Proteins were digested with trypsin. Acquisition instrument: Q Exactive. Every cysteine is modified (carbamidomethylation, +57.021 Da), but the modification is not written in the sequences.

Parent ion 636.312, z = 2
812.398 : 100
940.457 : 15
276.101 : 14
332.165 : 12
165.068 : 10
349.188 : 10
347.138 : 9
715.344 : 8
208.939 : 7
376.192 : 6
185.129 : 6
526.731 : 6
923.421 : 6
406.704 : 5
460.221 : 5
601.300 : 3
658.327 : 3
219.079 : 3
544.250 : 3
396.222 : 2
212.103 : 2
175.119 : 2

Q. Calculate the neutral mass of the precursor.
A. In daltons, 1270.609, from (m/z − 1.00728) × 2.

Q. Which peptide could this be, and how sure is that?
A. IAM(ox)QPGGPQGSGR (prob. 99%)

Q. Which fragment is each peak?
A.
- y(9), 812.398
- y(10), 940.457
- M(ox)Q internal, 276.101
- b(3), 332.165
- AM(ox)Q internal, 347.138
- y(8), 715.344
- y(4), 376.192
- b(2), 185.129
- y(10)-NH3, 923.421
- y(9)++, 406.704
- b(4), 460.221
- y(6), 601.300
- y(7), 658.327
- AM(ox) internal, 219.079
- y(11)++, 544.250
- b(4)-CH4SO, 396.222
- PGG internal, 212.103
- y(1), 175.119

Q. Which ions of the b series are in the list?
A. b2, b3 and b4.